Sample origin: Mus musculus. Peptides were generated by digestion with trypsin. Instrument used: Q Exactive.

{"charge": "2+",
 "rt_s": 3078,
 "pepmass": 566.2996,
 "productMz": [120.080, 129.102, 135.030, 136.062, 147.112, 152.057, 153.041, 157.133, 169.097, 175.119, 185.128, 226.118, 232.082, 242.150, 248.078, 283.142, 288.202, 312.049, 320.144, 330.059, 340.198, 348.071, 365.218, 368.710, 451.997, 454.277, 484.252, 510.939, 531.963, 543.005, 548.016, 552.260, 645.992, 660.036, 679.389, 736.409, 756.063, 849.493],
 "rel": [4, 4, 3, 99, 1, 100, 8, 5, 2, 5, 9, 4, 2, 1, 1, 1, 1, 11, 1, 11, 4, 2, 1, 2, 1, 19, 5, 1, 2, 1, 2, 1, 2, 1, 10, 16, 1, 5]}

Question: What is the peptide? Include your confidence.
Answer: LALGPQPS[Phospho]LR [99%]

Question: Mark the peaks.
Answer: 454.277 = y4-H3PO4, 736.409 = y7-H3PO4, 679.389 = y6-H3PO4, 185.128 = b2, 157.133 = a2, 849.493 = y8-H3PO4, 175.119 = y1, 340.198 = y6-H3PO4 2+, 368.710 = y7-H3PO4 2+, 288.202 = y2, 242.150 = internal ALG, 283.142 = internal GPQ, 552.260 = y4